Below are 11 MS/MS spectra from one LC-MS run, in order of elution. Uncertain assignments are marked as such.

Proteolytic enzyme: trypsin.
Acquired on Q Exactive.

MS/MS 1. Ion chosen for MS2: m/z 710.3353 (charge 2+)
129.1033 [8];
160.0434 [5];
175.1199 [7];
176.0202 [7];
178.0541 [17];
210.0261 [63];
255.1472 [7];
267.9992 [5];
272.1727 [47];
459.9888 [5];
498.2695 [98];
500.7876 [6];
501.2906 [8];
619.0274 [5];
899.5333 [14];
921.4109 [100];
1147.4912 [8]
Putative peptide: SAGRFEGTDPEPR picked at isotope +1
Match confidence: 0.80
Labelled peaks: y1 175.1199, y2 272.1727, y4 498.2695, b9 921.4109, y2-NH3 255.1472

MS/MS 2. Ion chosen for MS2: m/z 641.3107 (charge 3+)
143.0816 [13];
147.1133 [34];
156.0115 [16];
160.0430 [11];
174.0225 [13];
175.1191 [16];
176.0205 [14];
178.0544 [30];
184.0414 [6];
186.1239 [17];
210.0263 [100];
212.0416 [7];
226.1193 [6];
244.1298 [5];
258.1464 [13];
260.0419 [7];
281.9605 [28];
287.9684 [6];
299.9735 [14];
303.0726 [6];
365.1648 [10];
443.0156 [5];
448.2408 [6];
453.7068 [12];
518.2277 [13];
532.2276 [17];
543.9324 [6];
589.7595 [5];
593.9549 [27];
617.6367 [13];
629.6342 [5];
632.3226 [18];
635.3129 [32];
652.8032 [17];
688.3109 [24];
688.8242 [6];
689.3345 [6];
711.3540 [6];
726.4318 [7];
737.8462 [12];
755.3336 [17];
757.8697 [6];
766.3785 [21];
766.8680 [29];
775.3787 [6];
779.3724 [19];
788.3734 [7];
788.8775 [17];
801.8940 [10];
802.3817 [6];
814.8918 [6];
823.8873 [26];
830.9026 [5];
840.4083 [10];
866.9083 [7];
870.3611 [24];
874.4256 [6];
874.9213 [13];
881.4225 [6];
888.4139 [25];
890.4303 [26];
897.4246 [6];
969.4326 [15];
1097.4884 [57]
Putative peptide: AATEQAQPVEIQAVTAEK plus a calcium ion in place of two protons (+37.947 Da), site not determined
Match confidence: 0.40
Labelled peaks: y1 147.1133, y4 448.2408, y13^2 711.3540, y14^2 775.3787, y16^2 890.4303, y16^3 593.9549, y17^3 617.6367, b2 143.0816, b3 244.1298, y2-H2O 258.1464, y14-H2O^2 766.3785, y14-NH3^2 766.8680, y15-H2O^2 830.9026, y16-H2O^2 881.4225, b3-H2O 226.1193, b8-H2O 779.3724, precursor-H2O^3 635.3129

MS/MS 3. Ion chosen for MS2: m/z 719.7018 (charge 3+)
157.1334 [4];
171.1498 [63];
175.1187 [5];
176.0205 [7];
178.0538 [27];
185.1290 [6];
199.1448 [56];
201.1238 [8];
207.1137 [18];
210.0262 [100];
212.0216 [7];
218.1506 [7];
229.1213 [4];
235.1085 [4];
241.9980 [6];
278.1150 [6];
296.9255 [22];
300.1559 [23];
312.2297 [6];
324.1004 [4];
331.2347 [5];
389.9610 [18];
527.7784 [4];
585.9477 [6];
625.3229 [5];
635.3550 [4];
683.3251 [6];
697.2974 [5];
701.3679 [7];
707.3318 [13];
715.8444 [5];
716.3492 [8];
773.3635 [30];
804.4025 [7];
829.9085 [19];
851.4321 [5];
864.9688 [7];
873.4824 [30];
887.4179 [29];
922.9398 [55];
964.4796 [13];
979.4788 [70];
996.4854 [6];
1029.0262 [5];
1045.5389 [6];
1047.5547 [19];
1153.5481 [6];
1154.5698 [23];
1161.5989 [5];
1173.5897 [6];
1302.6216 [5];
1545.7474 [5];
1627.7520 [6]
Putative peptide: VVIADIDQEQGDAAERDLAK picked at isotope +1
Match confidence: 0.99
Stretches of unproven order: G11-D12, A13-D17, A19-K20
Labelled peaks: y2 218.1506, y3 331.2347, y8 873.4824, y10 1045.5389, y11 1173.5897, y12 1302.6216, y13^2 715.8444, y14^2 773.3635, y15^2 829.9085, y16^2 887.4179, y17^2 922.9398, y18^2 979.4788, b2 199.1448, b3 312.2297, y2-NH3 201.1238, y13-NH3^2 707.3318, b19-H2O^2 996.4854, a2 171.1498, IA-CO internal 157.1334, IA internal 185.1290, DI internal 229.1213, IAD internal 300.1559, y13^2 isotope 716.3492

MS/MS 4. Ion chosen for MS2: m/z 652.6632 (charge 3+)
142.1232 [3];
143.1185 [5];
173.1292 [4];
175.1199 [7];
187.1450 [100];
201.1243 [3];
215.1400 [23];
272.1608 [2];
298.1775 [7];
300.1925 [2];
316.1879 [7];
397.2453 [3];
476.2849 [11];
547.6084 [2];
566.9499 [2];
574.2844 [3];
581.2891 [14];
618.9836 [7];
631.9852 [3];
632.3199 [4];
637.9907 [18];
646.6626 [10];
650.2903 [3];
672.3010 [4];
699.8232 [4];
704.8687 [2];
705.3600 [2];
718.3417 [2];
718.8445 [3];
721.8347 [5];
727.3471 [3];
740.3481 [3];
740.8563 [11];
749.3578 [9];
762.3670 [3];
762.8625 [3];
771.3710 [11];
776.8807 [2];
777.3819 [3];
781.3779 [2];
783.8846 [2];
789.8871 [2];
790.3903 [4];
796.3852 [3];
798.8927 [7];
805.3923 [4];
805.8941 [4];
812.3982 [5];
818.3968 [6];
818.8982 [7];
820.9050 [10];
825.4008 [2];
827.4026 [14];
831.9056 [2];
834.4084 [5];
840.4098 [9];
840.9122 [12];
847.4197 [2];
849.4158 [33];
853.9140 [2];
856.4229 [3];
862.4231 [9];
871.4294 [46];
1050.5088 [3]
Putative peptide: TITVVVPFSAGGPTDTVTR and a calcium ion in place of two protons (+37.947 Da), position not fixed by the fragments
Match confidence: 0.40
Labelled peaks: y1 175.1199, y4 476.2849, y13^2 672.3010, y14^2 721.8347, y15^2 771.3710, y16^2 820.9050, y16^3 547.6084, y17^2 871.4294, y17^3 581.2891, y18^3 618.9836, b2 215.1400, b3 316.1879, y15-H2O^2 762.3670, y15-NH3^2 762.8625, y16-NH3^2 812.3982, y17-H2O^2 862.4231, b3-H2O 298.1775, b4-H2O 397.2453, a2 187.1450, precursor-H2O^3 646.6626, TV-CO internal 173.1292, TV internal 201.1243, TVV internal 300.1925

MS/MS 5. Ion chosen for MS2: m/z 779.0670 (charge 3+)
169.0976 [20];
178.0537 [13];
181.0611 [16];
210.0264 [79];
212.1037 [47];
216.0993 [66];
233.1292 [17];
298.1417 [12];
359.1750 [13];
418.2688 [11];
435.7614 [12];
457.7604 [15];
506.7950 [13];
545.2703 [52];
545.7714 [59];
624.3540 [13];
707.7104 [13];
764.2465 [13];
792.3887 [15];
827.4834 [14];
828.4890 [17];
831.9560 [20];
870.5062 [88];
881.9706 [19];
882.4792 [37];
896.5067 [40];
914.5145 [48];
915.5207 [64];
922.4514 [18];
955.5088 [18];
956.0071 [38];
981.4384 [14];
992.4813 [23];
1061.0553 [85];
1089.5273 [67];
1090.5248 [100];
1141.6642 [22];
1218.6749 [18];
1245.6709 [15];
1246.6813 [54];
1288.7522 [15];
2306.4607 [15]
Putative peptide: FVRPVLDSPYAPAEMQDLSAK picked at isotope +1
Match confidence: 0.90
Stretches of unproven order: F1-D7, P9-A11, A13-D17, L18-K21
Labelled peaks: y4 418.2688, y9 992.4813, y10 1089.5273, y10^2 545.2703, b7 827.4834, b8 914.5145, b8^2 457.7604, b11 1245.6709, b8-H2O 896.5067, PAE internal 298.1417, y10^2 isotope 545.7714, b7 isotope 828.4890, b8 isotope 915.5207, y10 isotope 1090.5248, b11 isotope 1246.6813

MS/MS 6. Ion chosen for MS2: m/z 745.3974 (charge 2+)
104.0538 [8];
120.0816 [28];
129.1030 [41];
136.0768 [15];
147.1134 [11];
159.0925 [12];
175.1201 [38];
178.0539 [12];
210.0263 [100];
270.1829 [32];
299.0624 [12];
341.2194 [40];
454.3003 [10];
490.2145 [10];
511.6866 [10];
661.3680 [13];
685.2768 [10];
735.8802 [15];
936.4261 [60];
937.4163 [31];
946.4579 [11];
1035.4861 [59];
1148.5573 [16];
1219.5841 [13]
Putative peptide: GVLALVC(+57.02)DSTNALR picked at isotope +1
Match confidence: 0.90
Stretches of unproven order: G1-L3, C7-D8, S9-L13
Labelled peaks: y1 175.1201, y6 661.3680, y8 936.4261, y9 1035.4861, b3 270.1829, b4 341.2194, b5 454.3003, a2 129.1030

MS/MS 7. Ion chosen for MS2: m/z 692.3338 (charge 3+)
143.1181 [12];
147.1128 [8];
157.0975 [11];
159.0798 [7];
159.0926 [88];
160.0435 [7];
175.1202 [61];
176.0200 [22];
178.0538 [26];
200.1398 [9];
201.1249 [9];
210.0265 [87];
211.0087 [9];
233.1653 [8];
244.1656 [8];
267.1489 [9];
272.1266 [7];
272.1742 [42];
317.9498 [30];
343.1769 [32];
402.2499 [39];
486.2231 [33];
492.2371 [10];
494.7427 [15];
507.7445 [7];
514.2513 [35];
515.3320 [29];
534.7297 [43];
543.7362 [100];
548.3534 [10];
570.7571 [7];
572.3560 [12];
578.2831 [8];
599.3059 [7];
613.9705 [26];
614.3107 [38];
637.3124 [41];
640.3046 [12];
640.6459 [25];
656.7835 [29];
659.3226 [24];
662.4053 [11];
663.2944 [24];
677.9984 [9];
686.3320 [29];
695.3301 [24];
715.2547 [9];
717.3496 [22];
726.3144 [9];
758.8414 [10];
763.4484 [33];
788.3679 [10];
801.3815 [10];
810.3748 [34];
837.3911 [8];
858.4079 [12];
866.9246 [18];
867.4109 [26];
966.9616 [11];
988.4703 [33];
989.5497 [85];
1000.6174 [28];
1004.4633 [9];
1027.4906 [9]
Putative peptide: VGWIADYKDPETFLGVAR with a calcium ion in place of two protons (+37.947 Da) (unlocalised)
Match confidence: 0.90
Labelled peaks: y1 175.1202, y4 402.2499, y5 515.3320, y6 662.4053, y7 763.4484, y9 989.5497, y12^2 717.3496, y14^2 810.3748, y15^2 866.9246, y15^3 578.2831, y17^2 988.4703, b2 157.0975, b3 343.1769, b9^2 543.7362, b11^2 656.7835, b14^2 837.3911, y14-H2O^2 801.3815, y15-NH3^2 858.4079, b9-H2O^2 534.7297, precursor-H2O^3 686.3320, imm. W 159.0926

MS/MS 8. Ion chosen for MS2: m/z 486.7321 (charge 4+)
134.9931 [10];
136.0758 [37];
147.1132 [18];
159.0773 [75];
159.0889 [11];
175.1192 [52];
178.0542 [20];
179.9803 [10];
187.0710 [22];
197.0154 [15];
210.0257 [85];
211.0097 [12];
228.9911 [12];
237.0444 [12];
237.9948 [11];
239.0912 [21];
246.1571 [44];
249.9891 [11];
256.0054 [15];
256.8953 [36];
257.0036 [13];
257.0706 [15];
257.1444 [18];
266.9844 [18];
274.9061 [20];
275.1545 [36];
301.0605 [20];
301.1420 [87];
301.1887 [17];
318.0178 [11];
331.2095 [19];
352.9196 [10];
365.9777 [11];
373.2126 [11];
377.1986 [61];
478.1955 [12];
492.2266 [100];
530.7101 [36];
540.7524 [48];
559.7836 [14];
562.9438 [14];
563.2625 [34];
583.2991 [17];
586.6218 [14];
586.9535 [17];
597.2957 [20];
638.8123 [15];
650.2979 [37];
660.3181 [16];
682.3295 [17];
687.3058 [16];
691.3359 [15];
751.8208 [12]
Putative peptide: DAASIKDLIDLTSADMAR, carrying a calcium ion in place of two protons (+37.947 Da) at an undetermined site
Match confidence: 0.90
Labelled peaks: y1 175.1192, y2 246.1571, y3 377.1986, y4 492.2266, y5 563.2625, y6 650.2979, y15^3 562.9438, y16^3 586.6218, b2 187.0710, b10^2 540.7524, b11^2 597.2957, b13^2 691.3359, b12-H2O^2 638.8123, b13-H2O^2 682.3295, a2 159.0773, LTSA internal 373.2126, y16^3 isotope 586.9535

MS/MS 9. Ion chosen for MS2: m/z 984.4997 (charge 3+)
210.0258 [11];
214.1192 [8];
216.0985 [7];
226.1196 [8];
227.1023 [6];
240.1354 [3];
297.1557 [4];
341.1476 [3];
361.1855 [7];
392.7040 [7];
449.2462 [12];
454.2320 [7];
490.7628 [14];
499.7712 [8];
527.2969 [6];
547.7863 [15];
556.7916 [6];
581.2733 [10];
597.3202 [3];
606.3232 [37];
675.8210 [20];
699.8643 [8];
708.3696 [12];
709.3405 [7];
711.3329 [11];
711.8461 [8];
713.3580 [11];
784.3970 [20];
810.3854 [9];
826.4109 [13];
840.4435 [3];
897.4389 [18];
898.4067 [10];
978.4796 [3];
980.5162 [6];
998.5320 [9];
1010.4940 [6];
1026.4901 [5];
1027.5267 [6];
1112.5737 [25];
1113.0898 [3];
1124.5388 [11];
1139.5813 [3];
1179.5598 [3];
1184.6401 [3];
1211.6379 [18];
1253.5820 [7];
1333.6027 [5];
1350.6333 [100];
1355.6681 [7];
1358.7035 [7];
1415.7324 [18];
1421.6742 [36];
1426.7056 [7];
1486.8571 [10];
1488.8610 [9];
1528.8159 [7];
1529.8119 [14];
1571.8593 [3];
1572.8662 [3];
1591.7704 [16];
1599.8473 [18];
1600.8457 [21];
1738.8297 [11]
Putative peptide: RAEAVADALTNVFGIAPENLSTQGYGER picked at isotope +2
Match confidence: 0.99
Stretches of unproven order: R1-V5, A6-D7, L20-S21, G24-Y25, G26-R28
Labelled peaks: y3 361.1855, y5 581.2733, y6 709.3405, y7 810.3854, y9 1010.4940, y10 1124.5388, y11 1253.5820, y12 1350.6333, y12^2 675.8210, y13 1421.6742, y13^2 711.3329, y15 1591.7704, y16 1738.8297, b5 527.2969, b7 713.3580, b8 784.3970, b8^2 392.7040, b9^2 449.2462, b10 998.5320, b10^2 499.7712, b11 1112.5737, b11^2 556.7916, b12 1211.6379, b12^2 606.3232, b13 1358.7035, b14 1415.7324, b14^2 708.3696, b15 1528.8159, b16 1599.8473, y12-NH3 1333.6027, b10-H2O 980.5162, b10-H2O^2 490.7628, b11-H2O^2 547.7863, b12-H2O^2 597.3202, b14-NH3^2 699.8643, b17-NH3^2 840.4435, a16 1571.8593, NV internal 214.1192, TN internal 216.0985, PE internal 227.1023, PEN internal 341.1476, PENL internal 454.2320, b15 isotope 1529.8119, a16 isotope 1572.8662, b16 isotope 1600.8457

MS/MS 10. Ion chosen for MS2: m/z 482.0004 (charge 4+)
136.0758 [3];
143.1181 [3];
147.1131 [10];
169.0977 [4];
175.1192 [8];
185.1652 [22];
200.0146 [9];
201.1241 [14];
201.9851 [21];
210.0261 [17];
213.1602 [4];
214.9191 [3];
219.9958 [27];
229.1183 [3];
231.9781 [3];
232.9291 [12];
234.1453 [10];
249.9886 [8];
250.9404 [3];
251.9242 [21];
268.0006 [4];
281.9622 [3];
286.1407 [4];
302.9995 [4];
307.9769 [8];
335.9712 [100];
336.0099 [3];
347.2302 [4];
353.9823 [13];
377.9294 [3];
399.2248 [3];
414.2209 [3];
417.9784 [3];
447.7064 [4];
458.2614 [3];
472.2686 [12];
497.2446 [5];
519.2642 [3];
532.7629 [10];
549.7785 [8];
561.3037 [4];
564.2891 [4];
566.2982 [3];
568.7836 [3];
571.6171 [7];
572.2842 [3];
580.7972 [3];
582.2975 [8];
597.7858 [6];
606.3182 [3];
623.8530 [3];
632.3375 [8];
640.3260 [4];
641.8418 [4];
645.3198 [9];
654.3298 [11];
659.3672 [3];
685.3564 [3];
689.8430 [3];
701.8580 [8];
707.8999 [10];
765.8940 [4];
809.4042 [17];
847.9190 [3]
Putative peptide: IVDDLSALTVLEAAELSK with a calcium ion in place of two protons (+37.947 Da); the site is not settled
Match confidence: 0.40
Labelled peaks: y1 147.1131, y2 234.1453, y3 347.2302, y10^2 549.7785, y11^2 606.3182, y12^2 641.8418, y13^2 685.3564, b2 213.1602, y4-H2O 458.2614, y16-H2O^2 847.9190, a2 185.1652

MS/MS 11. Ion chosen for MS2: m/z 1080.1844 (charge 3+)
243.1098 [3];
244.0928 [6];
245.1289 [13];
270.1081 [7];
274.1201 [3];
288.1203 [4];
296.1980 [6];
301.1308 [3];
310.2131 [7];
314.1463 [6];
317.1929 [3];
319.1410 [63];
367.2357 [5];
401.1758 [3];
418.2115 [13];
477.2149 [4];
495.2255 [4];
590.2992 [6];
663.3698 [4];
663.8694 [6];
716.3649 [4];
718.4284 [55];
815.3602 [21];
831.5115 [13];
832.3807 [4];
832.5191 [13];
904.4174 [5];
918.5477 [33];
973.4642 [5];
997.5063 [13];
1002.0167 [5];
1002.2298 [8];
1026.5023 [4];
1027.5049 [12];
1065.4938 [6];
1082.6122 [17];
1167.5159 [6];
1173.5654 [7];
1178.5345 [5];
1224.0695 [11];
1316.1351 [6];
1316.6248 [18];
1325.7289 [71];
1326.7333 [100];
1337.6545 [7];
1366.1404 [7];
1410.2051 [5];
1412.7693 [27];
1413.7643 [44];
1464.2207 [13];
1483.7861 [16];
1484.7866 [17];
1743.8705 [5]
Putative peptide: NGFVSDDWKQDFAN(+0.98)QASPFYSLPSFLVR picked at isotope +2
Match confidence: 0.40
Runners-up: NGFVSDDWKQ(+0.98)DFANQASPFYSLPSFLVR picked at isotope +2 (prob. 0.30); NGFVSDDWKQDFANQ(+0.98)ASPFYSLPSFLVR picked at isotope +2 (prob. 0.10)
Labelled peaks for the first candidate: y6 718.4284, y7 831.5115, y8 918.5477, y11 1325.7289, y11^2 663.3698, y12 1412.7693, y13 1483.7861, b3 319.1410, b4 418.2115, b3-H2O 301.1308, SPFY internal 495.2255, y11^2 isotope 663.8694, y7 isotope 832.5191, y11 isotope 1326.7333, y12 isotope 1413.7643, y13 isotope 1484.7866